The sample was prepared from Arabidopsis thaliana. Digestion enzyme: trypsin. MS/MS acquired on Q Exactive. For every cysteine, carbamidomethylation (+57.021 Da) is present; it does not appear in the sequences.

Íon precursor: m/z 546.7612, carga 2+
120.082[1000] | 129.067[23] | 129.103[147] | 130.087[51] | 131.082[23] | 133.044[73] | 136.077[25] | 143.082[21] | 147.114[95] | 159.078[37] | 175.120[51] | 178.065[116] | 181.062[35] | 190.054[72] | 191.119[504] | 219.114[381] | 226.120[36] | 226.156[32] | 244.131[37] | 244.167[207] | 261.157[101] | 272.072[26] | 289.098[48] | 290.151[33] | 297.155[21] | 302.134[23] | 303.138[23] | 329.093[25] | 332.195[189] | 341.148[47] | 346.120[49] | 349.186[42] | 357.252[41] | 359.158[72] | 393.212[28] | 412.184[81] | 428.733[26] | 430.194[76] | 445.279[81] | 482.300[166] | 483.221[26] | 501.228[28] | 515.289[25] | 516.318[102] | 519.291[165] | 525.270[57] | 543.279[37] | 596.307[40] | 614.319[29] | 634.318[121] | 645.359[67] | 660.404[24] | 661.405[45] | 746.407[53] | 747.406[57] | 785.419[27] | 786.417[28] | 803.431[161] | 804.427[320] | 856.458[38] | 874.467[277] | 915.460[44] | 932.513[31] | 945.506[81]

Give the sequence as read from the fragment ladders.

The precursor at m/z 546.7612, charge 2+, has a neutral mass of 1091.508 Da.

y series (read from the C-terminus; start 19.018, water plus a proton):
y1 175.120: +156.102 = R
y3 349.186: +174.066 = maybe S + S
y5 519.291: +170.105 = possibly A + V, or G + L/I
y6 634.318: +115.027 = D
y7 747.406: +113.088 = L/I
y8 804.427: +57.021 = G
Last y -> MH+ (whole peptide): 288.09 = possibly C(+57.02) + Q

The b ions, taken from the N-terminus, build up from a proton (1.007):
b2 289.098: +288.091 = possibly C(+57.02) + Q
b3 346.120: +57.022 = G

Result: [288.091]GLD[170.105][174.066]R, incomplete where a mass is shown. L stands for leucine or isoleucine, which have the same mass.

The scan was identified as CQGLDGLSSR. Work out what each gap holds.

C(cam)Q accounts for the 288.091 gap (calc. 288.089).
GL accounts for the 170.105 gap (calc. 170.106).
SS accounts for the 174.066 gap (calc. 174.064).
The whole peptide comes to 1091.503 Da, against 1091.508 measured.

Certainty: 0.99
Assigned peaks: 133.044 (a1); 175.120 (y1); 272.072 (b2-NH3); 289.098 (b2); 329.093 (b3-NH3); 346.120 (b3); 349.186 (y3); 519.291 (y5); 634.318 (y6); 747.406 (y7); 786.417 (y8-H2O); 804.427 (y8); 915.460 (y9-NH3)